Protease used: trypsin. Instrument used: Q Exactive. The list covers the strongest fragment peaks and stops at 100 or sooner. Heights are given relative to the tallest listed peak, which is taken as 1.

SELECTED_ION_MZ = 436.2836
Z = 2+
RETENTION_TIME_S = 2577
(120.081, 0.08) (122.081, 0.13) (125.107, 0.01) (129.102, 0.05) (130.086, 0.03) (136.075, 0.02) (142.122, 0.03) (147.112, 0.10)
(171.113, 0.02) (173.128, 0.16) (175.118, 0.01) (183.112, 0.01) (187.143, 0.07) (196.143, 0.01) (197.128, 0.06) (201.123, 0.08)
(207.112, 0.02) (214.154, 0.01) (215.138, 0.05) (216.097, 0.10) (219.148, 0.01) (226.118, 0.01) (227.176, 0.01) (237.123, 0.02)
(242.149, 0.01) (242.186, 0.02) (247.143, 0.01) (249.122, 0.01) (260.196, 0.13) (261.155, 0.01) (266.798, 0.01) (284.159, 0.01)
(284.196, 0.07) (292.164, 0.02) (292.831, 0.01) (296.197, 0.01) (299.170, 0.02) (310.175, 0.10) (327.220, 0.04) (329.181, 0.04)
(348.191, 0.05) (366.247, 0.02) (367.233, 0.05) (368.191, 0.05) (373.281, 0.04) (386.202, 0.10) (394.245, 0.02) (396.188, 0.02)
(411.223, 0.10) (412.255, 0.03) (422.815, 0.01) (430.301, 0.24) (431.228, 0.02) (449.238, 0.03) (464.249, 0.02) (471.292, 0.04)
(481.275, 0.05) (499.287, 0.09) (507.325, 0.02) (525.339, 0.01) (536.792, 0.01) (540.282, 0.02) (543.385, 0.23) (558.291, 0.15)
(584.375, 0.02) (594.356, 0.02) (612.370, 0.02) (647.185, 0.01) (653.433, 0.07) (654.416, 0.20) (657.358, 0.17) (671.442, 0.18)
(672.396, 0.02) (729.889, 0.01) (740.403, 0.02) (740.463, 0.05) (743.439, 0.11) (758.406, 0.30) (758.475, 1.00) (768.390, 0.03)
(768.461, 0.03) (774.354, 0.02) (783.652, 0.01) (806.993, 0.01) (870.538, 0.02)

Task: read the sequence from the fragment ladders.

Precursor: m/z 436.2836; charge: 2+; neutral mass: 870.553 Da.

With water plus a proton (19.018) as the starting point, the y ladder from the C-terminus reads:
y1 147.112: +128.094 = K
y2 260.196: +113.084 = L/I
y3 373.281: +113.085 = L/I
y4 430.301: +57.020 = G
y5 543.385: +113.084 = L/I
y6 671.442: +128.057 = Q
y7 758.475: +87.033 = S
Between the last y ion and the whole peptide (MH+): 113.08 = L/I

The b series is read from the N-terminus and starts from a proton (1.007):
b2 201.123: +200.116 = a gap that fits L/I + S, or T + V (order open)
b3 329.181: +128.058 = Q
b5 499.287: +170.106 = a gap that fits A + V, or G + L/I (order open)
b6 612.370: +113.083 = L/I
Beyond the last b ion, up to the whole peptide (MH+, less water): 241.18 = a gap that fits K + L/I (order open)

The peptide matched here is ISQIGILK; its mass is calculated as 870.554 Da. The steps do not tell L from I, so the letters chosen there are not shown by the ladders.

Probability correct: 99%
Fragment ions:
mz,ion
129.102,y1-H2O
130.086,y1-NH3
147.112,y1
171.113,int(IG)
173.128,a2
183.112,b2-H2O
201.123,b2
214.154,int(QI-CO)
216.097,int(SQ)
227.176,int(IL)
242.149,int(QI)
242.186,y2-H2O
260.196,y2
284.196,int(IGI)
299.170,int(QIG)
329.181,b3
373.281,y3
386.202,int(SQIG)
412.255,int(QIGI)
430.301,y4
471.292,a5
481.275,b5-H2O
499.287,b5
543.385,y5
584.375,a6
594.356,b6-H2O
612.370,b6
654.416,y6-NH3
671.442,y6
740.463,y7-H2O
758.475,y7
Another precursor seems to contribute: ITVFTYK/2 at m/z 436.25, with b2 215.138, y2 310.175, y3 411.223, y4 558.291, y5 657.358, y6 758.406